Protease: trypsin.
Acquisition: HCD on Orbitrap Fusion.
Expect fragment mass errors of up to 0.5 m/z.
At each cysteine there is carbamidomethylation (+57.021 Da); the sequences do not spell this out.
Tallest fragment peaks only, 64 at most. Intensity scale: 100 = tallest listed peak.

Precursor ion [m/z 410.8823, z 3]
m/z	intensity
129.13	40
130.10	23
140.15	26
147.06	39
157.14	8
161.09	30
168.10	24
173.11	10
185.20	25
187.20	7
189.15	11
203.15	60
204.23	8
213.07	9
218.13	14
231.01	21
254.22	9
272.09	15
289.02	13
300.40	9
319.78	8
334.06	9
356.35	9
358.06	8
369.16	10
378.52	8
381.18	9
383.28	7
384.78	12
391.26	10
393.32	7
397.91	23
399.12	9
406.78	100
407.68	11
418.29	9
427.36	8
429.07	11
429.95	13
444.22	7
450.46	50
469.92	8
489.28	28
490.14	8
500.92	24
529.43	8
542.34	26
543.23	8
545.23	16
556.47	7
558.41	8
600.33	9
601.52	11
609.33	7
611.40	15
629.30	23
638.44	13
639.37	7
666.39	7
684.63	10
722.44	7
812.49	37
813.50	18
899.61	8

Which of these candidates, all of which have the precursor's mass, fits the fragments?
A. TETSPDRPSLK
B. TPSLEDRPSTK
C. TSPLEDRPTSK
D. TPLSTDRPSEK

Pick A, TETSPDRPSLK.

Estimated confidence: very strong, 99%
Fragment ions:
* 406.78 = y7++
* 203.15 = a2+
* 450.46 = y8++
* 129.13 = y1-H2O+
* 147.06 = y1+
* 812.49 = y7+
* 500.92 = y9++
* 231.01 = b2+
* 813.50 = y7+ isotope
* 213.07 = b2-H2O+
* 600.33 = y5+
* 899.61 = y8+
* 358.06 = y6++
* 556.47 = y10-H2O++
* 444.22 = y4+